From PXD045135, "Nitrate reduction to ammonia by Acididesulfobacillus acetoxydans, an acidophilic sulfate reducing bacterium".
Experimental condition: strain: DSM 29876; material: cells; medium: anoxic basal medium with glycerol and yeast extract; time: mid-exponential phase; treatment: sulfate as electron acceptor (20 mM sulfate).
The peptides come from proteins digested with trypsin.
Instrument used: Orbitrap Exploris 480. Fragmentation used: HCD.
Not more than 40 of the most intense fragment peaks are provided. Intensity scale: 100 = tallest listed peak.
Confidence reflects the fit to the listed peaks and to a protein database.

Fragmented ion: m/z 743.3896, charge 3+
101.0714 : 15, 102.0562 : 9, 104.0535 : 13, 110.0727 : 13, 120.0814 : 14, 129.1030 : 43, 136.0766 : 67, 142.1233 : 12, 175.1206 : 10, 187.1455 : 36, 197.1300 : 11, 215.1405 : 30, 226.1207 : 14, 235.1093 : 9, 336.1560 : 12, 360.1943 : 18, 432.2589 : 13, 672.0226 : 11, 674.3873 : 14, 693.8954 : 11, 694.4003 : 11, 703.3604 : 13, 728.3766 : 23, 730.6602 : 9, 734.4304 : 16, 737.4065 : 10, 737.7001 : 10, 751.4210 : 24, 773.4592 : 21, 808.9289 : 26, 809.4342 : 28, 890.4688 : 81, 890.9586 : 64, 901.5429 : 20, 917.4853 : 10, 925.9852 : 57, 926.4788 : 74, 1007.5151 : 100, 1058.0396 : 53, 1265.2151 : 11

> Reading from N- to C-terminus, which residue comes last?
Arginine, R.

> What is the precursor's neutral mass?
Neutral mass = 3 × (m/z − 1.00728) = 2227.147 Da.

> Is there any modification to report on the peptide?
No, there is none to report.

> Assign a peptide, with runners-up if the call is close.
ITYAYDDDELKKVLETVGR
Posterior probability: 0.99

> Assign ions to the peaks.
102.0562: immonium E
136.0766: immonium Y
175.1206: y1
187.1455: a2
197.1300: b2-H2O
215.1405: b2
235.1093: int YA
336.1560: int TYA
360.1943: b3-H2O
432.2589: y4
674.3873: y6
693.8954: y12++
694.4003: y12++ 13C
751.4210: y13++
773.4592: y7
808.9289: y14++
809.4342: y14++ 13C
890.4688: y15++
901.5429: y8
925.9852: y16++
926.4788: y16++ 13C
1007.5151: y17++
1058.0396: y18++

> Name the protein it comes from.
DNA gyrase subunit B (gyrB, A0A8S0WL58), residues 583 to 601.

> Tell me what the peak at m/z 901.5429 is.
m/z 901.5429 is due to y8, that is, the last 8 residues (KVLETVGR), charge 1+.